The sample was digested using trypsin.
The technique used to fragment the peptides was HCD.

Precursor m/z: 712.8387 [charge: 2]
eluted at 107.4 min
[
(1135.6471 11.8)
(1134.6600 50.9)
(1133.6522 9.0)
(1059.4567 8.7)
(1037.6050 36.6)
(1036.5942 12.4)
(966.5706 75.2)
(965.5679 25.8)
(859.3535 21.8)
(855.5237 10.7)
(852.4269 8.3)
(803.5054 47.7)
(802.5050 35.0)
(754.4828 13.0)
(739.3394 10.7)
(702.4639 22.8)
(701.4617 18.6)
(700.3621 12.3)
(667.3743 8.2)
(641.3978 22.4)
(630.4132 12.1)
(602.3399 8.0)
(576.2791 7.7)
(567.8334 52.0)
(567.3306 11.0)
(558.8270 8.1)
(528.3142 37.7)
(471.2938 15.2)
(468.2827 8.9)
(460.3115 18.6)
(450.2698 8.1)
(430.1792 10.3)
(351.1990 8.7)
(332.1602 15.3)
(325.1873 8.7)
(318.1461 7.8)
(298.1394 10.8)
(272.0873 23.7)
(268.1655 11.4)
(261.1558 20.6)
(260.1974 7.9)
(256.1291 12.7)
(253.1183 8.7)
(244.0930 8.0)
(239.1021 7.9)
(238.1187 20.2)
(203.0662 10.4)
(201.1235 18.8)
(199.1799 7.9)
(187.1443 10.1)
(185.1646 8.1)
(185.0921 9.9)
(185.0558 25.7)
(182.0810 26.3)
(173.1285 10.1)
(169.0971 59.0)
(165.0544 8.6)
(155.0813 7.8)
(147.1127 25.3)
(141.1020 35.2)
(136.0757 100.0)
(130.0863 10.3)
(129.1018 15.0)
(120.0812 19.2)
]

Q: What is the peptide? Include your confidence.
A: DSIEQLYQDWK (0.99)

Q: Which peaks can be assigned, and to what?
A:
mz,ion
136.0757,Imm-Y
185.0558,b2-H2O+
147.1127,y1+
129.1018,y1-H2O+
298.1394,b3-H2O+
739.3394,y5+
203.0662,b2+
130.0863,y1-NH3+
852.4269,y6+
576.2791,y4+
Likely co-fragmented peptide: APVTVAQYGDNYTLLGPLNK [z=3] - b2+ 169.0971, y2+ 261.1558, b3+ 268.1655, b5+ 468.2827, y4+ 471.2938, y5+ 528.3142, y6+ 641.3978, b7+ 667.3743, y7+ 754.4828, y8+ 855.5237